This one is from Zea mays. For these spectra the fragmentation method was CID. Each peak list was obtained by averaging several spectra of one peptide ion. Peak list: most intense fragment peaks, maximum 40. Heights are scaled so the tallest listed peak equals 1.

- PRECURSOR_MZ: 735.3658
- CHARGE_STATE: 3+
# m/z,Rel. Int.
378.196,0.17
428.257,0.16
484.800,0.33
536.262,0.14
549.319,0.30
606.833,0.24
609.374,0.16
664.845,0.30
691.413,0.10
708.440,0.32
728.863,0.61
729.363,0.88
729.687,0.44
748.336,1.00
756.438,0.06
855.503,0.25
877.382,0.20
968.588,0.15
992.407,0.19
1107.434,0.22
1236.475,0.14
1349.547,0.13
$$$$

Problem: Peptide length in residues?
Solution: 20 amino acid residues.

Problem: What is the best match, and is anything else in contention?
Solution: KRPVQVFLEDDEPDSASGSK
Confidence in the match: near certain, 99%

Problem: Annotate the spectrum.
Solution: 748.336: y8, 729.363: parent-H2O+++, 728.863: b12++, 729.687: parent-NH3+++, 484.800: b8++, 708.440: b6, 549.319: b9++, 855.503: b7, 606.833: b10++, 1107.434: y11, 877.382: y9, 992.407: y10, 378.196: y4, 428.257: b7++, 609.374: b5, 968.588: b8, 1236.475: y12, 536.262: y6, 1349.547: y13, 691.413: b6-NH3

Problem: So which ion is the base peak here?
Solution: The ion y8 accounts for m/z 748.336: the last 8 residues (PDSASGSK), charge 1+.